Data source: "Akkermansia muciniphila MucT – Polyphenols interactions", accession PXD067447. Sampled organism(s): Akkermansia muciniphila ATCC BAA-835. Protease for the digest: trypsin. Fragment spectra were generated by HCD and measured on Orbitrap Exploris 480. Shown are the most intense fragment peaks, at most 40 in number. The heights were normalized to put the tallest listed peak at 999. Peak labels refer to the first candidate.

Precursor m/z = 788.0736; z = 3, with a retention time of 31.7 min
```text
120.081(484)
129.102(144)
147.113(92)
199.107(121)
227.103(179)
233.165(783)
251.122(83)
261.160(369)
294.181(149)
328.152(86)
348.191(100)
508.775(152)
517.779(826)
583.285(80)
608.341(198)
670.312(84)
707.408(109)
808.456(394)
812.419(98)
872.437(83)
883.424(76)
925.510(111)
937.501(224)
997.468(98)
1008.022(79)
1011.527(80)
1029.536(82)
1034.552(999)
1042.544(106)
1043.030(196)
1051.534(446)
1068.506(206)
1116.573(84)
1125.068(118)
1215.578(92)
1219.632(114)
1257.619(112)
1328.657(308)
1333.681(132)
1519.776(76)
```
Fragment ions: y1 +K = 147.113, y2 +F = 294.181, y5 +NSL = 608.341, y6 +V = 707.408, y7 +T = 808.456, y8 +E = 937.501, y9 +P = 1034.552, y9(2+) = 517.779, y12 +GGA = 1219.632, y13 +N = 1333.681, y15 +SV = 1519.776, y17(2+) +SH = 872.437, y20(2+) +ASI = 1008.022, y21(2+) +S = 1051.534, y22(2+) +F = 1125.068, b2 +IF = 261.160, b3 +S = 348.191, b10 = 1029.536, b13 +NGG = 1257.619, b14 +A = 1328.657, y1-18 = 129.102, y9-18(2+) = 508.775, b10-18 = 1011.527, a2 = 233.165, PE-28 internal = 199.107, PE internal = 227.103, PET internal = 328.152, imm F = 120.081
Matches: {"IFSASISHSVNGGAPETVNSLFK": "99%"}
PTMs: none | Formula: C105H164N28O34 | Precursor mass error: +1.1 ppm | Intensity explained: 84% | Cleavages seen: 15 of 22 | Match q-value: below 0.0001 | Source protein: Phosphoribosylformylglycinamidine synthase subunit PurL (purL, B2UP02) | Location: 69-91 | Taxon: Akkermansia muciniphila